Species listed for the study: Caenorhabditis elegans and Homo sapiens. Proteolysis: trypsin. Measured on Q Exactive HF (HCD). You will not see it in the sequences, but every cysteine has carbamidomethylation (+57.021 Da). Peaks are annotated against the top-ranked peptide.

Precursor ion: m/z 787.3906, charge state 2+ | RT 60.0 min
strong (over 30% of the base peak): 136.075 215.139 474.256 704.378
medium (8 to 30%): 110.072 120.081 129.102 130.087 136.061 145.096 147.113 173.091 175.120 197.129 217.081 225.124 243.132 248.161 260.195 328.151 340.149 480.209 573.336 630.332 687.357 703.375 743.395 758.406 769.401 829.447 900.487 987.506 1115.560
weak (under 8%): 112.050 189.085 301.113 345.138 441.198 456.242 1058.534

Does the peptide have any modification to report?
No, nothing to report.

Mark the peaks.
y1 147.113 | y2 248.161 | y4 474.256 | y6 687.357 | y7 758.406 | y8 829.447 | y9 900.487 | y10 987.506 | y11 1058.534 | y12 1115.560 | b2 243.132 | y1-H2O 129.102 | y1-NH3 130.087 | y4-H2O 456.242 | b2-H2O 225.124 | b3-H2O 340.149 | b4-H2O 441.198 | a2 215.139 | int. DT-CO 189.085 | int. VP 197.129 | int. DT 217.081 | int. PET 328.151 | int. DTGA 345.138

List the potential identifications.
EIDTGASAAANVPETK
Posterior probability: 99%

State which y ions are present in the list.
y1, y2, y4, y6, y7, y8, y9, y10, y11 and y12.

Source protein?
NOmpA Homolog (Drosophila nompA: no mechanoreceptor potential A) (noah-1, Q8T3B7, Caenorhabditis elegans), residues 567 to 582.

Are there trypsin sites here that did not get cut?
It has none.